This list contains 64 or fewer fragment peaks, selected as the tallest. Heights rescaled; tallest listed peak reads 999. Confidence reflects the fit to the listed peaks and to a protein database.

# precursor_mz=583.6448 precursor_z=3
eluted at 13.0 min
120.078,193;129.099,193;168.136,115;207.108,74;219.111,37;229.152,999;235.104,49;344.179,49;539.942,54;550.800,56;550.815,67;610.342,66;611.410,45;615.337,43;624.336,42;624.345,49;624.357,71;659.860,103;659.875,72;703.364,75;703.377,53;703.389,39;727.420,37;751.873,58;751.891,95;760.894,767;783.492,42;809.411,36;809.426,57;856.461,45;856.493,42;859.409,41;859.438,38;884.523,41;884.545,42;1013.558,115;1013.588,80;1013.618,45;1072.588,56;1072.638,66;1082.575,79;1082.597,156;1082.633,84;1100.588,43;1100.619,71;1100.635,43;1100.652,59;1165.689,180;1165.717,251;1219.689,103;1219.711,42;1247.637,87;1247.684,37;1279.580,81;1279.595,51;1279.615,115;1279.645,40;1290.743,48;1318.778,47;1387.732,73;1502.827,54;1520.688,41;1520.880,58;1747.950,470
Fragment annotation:
y2	229.152
y3	344.179
b5	611.410
b7	783.492
b8	884.523
b9	1013.588
b10	1100.619
b10++	550.800
b11	1247.684
b11++	624.345
b12++	659.860
b13++	703.377
b14++	760.894
b15++	809.411
b10-H2O	1082.597
b11-H2O++	615.337
b13-H2O	1387.732
b14-H2O++	751.891
a11	1219.689
int(FA)	219.111
int(SF)	235.104
imm F	120.078
Top hit: IKNVRTATESFASDPI
ID confidence: 0.99
Chemical formula: C76H125N21O26; Calculated monoisotopic mass: 1747.9105 Da; Mass error: +1.2 ppm; Explained intensity: 48%; Cleavages seen: 10 of 15; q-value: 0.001; Protein: Pyruvate kinase PKM (PKM, P14618); Taxon: Homo sapiens

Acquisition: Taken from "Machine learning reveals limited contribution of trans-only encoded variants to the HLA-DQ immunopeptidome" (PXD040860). In terms of species, the sample is from Homo sapiens. Experimental condition: run type: fraction series; strain: IHW09060; material: HLA-homozygous B lymphoblastoid cells; medium: RPMI with 15% fetal bovine serum and sodium pyruvate; extract: HLA-DQ-bound peptides (SPVL3 antibody affinity eluate); fraction: RP-HPLC fraction 20. No digest: the peptides were measured without adding a protease. Data were collected on TripleTOF 5600.